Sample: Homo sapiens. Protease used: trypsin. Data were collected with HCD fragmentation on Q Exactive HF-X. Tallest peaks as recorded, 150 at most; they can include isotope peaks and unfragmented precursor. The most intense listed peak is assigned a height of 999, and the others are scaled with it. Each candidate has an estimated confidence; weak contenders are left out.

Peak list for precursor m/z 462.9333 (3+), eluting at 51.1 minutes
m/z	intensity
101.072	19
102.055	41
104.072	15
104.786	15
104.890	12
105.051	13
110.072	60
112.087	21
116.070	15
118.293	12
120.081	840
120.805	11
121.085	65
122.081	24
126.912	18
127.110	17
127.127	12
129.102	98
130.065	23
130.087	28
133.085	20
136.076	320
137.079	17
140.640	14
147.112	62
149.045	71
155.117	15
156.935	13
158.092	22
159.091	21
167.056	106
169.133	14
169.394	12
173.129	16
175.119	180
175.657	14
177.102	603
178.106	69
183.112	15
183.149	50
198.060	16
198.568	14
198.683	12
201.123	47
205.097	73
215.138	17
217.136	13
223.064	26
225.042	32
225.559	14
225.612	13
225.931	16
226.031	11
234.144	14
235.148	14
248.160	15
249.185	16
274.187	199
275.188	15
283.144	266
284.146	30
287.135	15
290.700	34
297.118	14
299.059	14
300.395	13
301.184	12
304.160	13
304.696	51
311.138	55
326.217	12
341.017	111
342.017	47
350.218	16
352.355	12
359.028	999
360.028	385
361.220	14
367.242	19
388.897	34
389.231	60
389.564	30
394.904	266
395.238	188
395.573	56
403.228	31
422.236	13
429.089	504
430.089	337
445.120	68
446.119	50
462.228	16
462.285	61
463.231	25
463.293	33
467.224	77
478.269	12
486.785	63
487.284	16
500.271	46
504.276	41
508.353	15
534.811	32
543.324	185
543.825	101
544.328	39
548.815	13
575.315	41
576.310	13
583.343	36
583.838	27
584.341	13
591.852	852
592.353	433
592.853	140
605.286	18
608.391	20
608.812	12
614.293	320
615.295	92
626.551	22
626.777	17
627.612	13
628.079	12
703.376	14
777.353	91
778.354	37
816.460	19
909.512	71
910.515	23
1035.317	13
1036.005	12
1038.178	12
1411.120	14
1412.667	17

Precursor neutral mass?
M = (m/z − 1.00728) × 3 = 1385.778 Da.

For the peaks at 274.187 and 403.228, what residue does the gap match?
The gap equals 129.041 and corresponds to glutamate (E), which has a residue mass of 129.043.

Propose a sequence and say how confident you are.
  GFPLRLQATEVR - near certain

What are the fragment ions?
101.07  Imm-Q
102.06  Imm-E
112.09  Imm-R-NH3
120.08  Imm-F
121.09  Imm-F isotope
158.09  y1-NH3
175.12  y1
177.10  a2
178.11  a2 isotope
205.10  b2
274.19  y2
275.19  y2 isotope
367.24  PLR internal
394.90  y10+++
395.24  y10+++ isotope
395.57  y10+++ 2nd isotope
403.23  y3
478.27  y8-NH3++
486.79  y8++
487.28  y8++ isotope
504.28  y4
534.81  y9-NH3++
543.32  y9++
543.83  y9++ isotope
544.33  y9++ 2nd isotope
575.32  y5
583.34  y10-NH3++
591.85  y10++
592.35  y10++ isotope
592.85  y10++ 2nd isotope
608.39  PLRLQ internal
703.38  y6
816.46  y7